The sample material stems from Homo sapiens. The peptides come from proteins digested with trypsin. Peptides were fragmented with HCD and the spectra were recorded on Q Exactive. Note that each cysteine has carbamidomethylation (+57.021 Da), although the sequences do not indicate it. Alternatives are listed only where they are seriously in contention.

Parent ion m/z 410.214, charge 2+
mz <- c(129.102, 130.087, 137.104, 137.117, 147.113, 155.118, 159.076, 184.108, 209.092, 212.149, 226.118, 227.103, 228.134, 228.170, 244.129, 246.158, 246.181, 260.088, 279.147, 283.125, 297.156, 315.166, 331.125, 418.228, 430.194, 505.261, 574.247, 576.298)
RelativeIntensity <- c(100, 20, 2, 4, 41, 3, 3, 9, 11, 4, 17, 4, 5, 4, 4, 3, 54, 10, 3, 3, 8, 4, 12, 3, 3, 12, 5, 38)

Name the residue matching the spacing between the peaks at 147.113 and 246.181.
The step is 99.068; valine (V) has residue mass 99.068 and matches it.

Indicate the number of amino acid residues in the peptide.
Peptide length = 8 residues.

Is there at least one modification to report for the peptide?
No, nothing to report.

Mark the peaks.
147.113 is y1, 246.181 is y2, 418.228 is y4, 505.261 is y5, 576.298 is y6, 244.129 is b2, 315.166 is b3, 574.247 is b6, 129.102 is y1-H2O, 130.087 is y1-NH3, 228.170 is y2-H2O, 226.118 is b2-H2O, 227.103 is b2-NH3, 297.156 is b3-H2O, 159.076 is int. AS, 260.088 is int. SGD, 331.125 is int. ASGD

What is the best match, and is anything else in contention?
DKASGDVK
Chance of being right: 0.99

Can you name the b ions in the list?
b2, b3 and b6.

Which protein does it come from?
Treacle protein (TCOF1, Q13428), residues 1393 to 1400.